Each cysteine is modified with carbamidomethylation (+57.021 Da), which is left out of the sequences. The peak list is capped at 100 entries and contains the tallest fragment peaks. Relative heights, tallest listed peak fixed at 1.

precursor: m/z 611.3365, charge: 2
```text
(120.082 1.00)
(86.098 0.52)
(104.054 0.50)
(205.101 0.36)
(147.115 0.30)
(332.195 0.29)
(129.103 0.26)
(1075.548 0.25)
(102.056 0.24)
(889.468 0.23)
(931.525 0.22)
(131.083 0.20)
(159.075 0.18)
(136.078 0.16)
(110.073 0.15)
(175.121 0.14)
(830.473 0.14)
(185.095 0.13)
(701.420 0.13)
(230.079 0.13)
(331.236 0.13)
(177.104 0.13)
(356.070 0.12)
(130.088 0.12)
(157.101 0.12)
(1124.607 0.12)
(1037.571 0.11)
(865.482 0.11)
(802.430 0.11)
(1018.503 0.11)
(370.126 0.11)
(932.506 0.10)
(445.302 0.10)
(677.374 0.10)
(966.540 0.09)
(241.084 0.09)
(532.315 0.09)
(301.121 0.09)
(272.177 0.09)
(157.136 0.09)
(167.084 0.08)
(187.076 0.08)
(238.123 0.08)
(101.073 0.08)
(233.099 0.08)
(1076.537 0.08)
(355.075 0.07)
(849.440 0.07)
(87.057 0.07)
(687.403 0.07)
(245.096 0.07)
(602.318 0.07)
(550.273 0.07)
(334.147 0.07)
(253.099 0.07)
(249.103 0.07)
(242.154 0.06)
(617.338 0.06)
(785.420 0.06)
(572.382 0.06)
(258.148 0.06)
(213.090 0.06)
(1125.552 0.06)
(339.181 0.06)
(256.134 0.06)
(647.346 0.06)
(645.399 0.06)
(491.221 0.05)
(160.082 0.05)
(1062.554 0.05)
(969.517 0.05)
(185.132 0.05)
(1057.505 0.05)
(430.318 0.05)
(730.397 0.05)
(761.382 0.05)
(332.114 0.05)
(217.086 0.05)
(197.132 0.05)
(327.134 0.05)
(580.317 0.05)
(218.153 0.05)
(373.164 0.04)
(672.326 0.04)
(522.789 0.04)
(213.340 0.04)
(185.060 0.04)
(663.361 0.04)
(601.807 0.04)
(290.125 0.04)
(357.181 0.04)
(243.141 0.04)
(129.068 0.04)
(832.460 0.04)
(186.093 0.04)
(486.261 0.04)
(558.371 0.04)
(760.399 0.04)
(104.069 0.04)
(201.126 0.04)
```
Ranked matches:
- PSATGYLGSVAAK (prob. 99%)
PTMs: none | Error: +15.0 ppm | Intensity explained: 28% | Bond coverage: 8 of 12 | Organism: Homo sapiens | Precursor neutral mass: 1220.658 Da | Order not fixed by the main ion series: G5-Y6, G8-A11
Explained peaks:
86.098,imm(L/I)
129.103,y_1-H2O
130.088,y_1-NH3
136.078,imm(Y)
147.115,y_1
157.101,a_2
167.084,b_2-H2O
185.095,b_2
201.126,y_2-NH3
218.153,y_2
238.123,b_3-H2O
242.154,int(VAA)
256.134,b_3
258.148,y_6-NH3++
357.181,b_4
532.315,y_6
602.318,precursor-H2O++
645.399,y_7
672.326,b_7-H2O
865.482,y_9
966.540,y_10
1037.571,y_11
1075.548,b_12
1124.607,y_12

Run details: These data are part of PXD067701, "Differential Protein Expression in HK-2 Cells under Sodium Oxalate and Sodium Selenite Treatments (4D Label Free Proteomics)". Taxon: Homo sapiens. The sample: strain: HK-2; material: cells; treatment: sodium oxalate. Digestion of the proteins employed trypsin. Fragment spectra were generated by HCD and measured on Q Exactive.